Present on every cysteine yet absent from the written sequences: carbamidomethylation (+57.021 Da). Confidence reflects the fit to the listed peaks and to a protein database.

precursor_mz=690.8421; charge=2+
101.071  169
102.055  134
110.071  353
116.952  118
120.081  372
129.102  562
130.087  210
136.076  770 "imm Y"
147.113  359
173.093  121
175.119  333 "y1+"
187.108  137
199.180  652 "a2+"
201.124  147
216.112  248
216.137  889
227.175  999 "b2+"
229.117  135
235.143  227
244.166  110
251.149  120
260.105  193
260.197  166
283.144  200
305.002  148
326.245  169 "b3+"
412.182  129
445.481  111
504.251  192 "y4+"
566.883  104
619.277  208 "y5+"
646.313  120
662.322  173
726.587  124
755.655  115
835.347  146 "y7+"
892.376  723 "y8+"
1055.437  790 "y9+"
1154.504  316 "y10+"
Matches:
1. LLVYGTDDTNNR 99%
Modifications: none
Intensity explained: 47%
Cleavages seen: 7 of 11

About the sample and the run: Protein digestion was performed with trypsin. The instrument was Q Exactive HF-X, and the fragmentation method was HCD.